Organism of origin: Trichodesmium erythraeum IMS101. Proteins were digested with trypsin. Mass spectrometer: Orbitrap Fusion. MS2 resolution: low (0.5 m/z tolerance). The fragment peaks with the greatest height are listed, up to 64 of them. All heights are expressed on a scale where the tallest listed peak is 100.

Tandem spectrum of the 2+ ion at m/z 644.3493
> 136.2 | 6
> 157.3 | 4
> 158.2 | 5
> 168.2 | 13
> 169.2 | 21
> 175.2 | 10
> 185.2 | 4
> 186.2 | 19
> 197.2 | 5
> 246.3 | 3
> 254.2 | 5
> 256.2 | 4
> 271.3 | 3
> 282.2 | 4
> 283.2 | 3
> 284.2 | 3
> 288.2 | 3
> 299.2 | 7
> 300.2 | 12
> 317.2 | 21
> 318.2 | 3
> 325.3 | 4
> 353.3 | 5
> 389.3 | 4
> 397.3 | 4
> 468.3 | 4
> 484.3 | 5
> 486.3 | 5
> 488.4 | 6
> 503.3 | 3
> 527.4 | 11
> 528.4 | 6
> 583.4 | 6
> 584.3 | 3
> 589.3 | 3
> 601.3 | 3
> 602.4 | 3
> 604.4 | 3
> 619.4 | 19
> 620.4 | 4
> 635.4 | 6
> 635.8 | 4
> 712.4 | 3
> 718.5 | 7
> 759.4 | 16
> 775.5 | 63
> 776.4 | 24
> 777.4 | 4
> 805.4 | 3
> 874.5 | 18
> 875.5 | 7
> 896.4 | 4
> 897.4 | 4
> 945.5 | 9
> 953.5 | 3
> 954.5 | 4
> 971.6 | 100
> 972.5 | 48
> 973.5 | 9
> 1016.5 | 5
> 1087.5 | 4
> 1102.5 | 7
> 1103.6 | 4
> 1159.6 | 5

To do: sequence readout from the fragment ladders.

At charge 2+, a precursor m/z of 644.3493 gives a neutral mass of 1286.684 Da.

y ladder, starting at 19.018 for water plus a proton, read from the C-terminus:
y1 175.2: +156.2 = R
y2 288.2: +113.0 = L/I
y3 389.3: +101.1 = T
y4 488.4: +99.1 = V
y5 619.4: +131.0 = M
y6 718.5: +99.1 = V
y7 775.5: +57.0 = G
y8 874.5: +99.0 = V
y9 971.6: +97.1 = P
y11 1159.6: +188.0 = possibly G + M, or S + T
Last y -> MH+ (whole peptide): 128.1 = K/Q

Reading the b ions from the N-terminus, with a proton (1.007) as the start:
b2 186.2: +185.2 = possibly A + N, or G + K/Q
b3 317.2: +131.0 = M

From b 186.2, y 1159.6 and the neutral mass: 57.1 = G

Match: QGMPVGVMVTLR, calculated mass 1286.684 Da. Caveat: nothing in these steps tells L from I or K from Q.

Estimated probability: 0.99
What each peak is: 971.6: y(9), 775.5: y(7), 972.5: y(9)+i, 776.4: y(7)+i, 317.2: b(3), 169.2: b(2)-17, 619.4: y(5), 186.2: b(2), 874.5: y(8), 168.2: b(2)-18, 300.2: b(3)-17, 175.2: y(1), 875.5: y(8)+i, 299.2: b(3)-18, 718.5: y(6), 635.4: precursor-18(2+), 488.4: y(4), 1159.6: y(11), 486.3: y(9)(2+), 389.3: y(3), 397.3: b(4)-17, 620.4: y(5)+i, 954.5: y(9)-17, 288.2: y(2), 602.4: y(5)-17, 601.3: y(5)-18, 953.5: y(9)-18, 271.3: y(2)-17